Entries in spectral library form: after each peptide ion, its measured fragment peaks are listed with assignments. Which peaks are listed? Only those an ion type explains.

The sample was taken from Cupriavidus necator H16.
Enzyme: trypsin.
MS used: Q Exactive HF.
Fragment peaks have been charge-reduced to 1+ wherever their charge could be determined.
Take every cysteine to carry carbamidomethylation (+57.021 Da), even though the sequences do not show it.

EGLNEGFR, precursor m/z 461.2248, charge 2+
102.055 439 a1+
112.088 165 Imm-R-NH3
120.081 500 Imm-F
158.093 246 y1-NH3+
159.076 115 a2+
169.061 404 b2-H2O+
175.119 834 y1+
187.071 393 b2+
322.187 317 y2+
379.208 999 y3+
490.239 156 y4-H2O+
508.249 486 y4+
622.298 615 y5+
792.403 169 y7+
Conf.: near certain, 99%

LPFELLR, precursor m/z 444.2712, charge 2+
112.088 47 Imm-R-NH3
120.081 298 Imm-F
158.094 43 y1-NH3+
175.119 369 y1+
183.149 207 a2+
211.144 101 b2+
217.134 440 PF-CO internal
245.128 183 PF internal
271.177 81 y2-NH3+
277.119 80 FE internal
288.206 68 y2+
374.173 110 PFE internal
401.289 202 y3+
512.325 49 y4-H2O+
530.330 476 y4+
677.399 999 y5+
774.454 342 y6+
Conf.: near certain, 99%